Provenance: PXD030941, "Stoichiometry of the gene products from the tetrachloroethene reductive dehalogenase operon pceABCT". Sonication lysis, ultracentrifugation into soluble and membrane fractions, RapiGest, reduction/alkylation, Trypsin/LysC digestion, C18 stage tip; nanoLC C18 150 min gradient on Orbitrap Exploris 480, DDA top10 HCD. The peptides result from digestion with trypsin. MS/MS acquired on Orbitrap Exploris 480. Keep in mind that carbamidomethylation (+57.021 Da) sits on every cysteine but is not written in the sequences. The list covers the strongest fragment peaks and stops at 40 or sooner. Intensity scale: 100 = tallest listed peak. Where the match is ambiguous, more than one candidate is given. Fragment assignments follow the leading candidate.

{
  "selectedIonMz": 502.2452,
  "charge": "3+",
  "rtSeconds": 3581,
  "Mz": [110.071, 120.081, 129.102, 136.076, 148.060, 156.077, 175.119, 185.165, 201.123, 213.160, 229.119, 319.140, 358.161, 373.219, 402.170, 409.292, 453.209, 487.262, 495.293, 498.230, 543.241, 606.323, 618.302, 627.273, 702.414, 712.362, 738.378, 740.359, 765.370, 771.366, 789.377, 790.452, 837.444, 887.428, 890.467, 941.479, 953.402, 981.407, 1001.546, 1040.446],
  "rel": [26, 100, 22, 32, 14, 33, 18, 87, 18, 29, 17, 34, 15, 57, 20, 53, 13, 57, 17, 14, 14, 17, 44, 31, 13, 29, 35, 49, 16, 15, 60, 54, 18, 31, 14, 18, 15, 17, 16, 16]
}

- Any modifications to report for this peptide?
  No reportable modification.

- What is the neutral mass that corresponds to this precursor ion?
  1503.714 Da. Working: subtract the proton mass 1.00728 from the m/z, then multiply by 3.

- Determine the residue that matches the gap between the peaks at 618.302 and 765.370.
  They sit 147.068 apart, and that matches phenylalanine (F) (residue mass 147.068).

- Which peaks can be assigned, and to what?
  y1 at 175.119; y3 at 373.219; y4 at 487.262; y5 at 618.302; y6 at 765.370; b6 at 627.273; b7 at 740.359; b8 at 887.428; a7 at 712.362; immonium H at 110.071; immonium F at 120.081

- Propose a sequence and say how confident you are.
  * LMHMGGIFMNPTR, 99%

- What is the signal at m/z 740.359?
  At m/z 740.359 the ion is b7, which denotes the first 7 residues (LMHMGGI), charge 1+.

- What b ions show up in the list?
  b6, b7 and b8.

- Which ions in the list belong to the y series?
  y1, y3, y4, y5 and y6.